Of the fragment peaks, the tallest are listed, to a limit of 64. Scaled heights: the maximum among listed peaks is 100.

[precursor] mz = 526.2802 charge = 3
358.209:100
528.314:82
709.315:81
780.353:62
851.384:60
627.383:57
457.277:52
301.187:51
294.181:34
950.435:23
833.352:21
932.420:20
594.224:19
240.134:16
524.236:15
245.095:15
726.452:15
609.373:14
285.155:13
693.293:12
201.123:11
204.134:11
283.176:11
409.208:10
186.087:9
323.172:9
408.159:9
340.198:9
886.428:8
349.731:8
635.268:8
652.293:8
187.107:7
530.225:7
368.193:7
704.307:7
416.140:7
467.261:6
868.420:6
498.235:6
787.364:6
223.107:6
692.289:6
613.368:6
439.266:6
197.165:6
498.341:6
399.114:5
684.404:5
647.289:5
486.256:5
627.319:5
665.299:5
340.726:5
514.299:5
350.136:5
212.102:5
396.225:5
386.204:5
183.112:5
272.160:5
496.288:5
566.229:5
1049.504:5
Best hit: IKNGITVAAGQDDFK
Reliability: probable, 95%
Other possibilities: none
Formula: C69H113N19O23
Error: -4.4 ppm
Cleavages seen: 8 of 14
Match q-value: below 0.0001
From protein: Aminotransferase, class V (CT0070, Q8KG98)
Interpreted peaks: 709.315 [y6] | 780.353 [y7] | 851.384 [y8] | 627.383 [b6] | 294.181 [y2] | 524.236 [y4] | 726.452 [b7] | 609.373 [b6-H2O] | 285.155 [NGI internal] | 409.208 [y3] | 635.268 [y5-NH3] | 652.293 [y5] | 416.140 [GQDD internal] | 692.289 [y6-NH3] | 396.225 [b4-NH3] | 386.204 [NGIT internal] | 272.160 [GIT internal]
Likely also present: EKPM[Oxidation]YGEVVAVGPGK [z=3] - 204.134 [y2] | 301.187 [y3] | 358.209 [y4] | 457.277 [y5] | 528.314 [y6] | 665.299 [b5] | 950.435 [b8] | 1049.504 [b9]

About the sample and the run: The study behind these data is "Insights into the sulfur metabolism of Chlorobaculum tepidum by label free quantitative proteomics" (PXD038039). Origin (species): Chlorobaculum tepidum TLS. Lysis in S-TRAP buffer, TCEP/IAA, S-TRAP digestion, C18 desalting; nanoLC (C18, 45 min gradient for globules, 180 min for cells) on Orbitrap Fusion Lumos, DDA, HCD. Sample conditions: material: whole cell lysate; time: 20 hours post incubation. Protease used: trypsin. Fragmentation method: HCD.